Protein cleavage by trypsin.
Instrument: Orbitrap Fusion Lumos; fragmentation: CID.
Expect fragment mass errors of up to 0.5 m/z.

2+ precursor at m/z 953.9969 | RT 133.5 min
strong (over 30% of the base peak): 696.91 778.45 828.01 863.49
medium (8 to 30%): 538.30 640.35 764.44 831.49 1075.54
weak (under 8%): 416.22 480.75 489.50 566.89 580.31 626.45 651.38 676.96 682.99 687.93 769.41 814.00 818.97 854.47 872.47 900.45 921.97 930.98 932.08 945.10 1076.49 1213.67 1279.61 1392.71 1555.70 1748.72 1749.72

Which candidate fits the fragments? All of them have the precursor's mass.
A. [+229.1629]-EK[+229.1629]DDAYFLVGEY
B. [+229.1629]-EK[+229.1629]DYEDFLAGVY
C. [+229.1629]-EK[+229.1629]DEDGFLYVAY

Option C.

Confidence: firm
Peak labels:
b7++ 640.35
b8++ 696.91
b9++ 778.45
b10-H2O++ 818.97
b10++ 828.01
b3 831.49
b11++ 863.49
b5 1075.54
b7 1279.61
b8 1392.71
b9 1555.70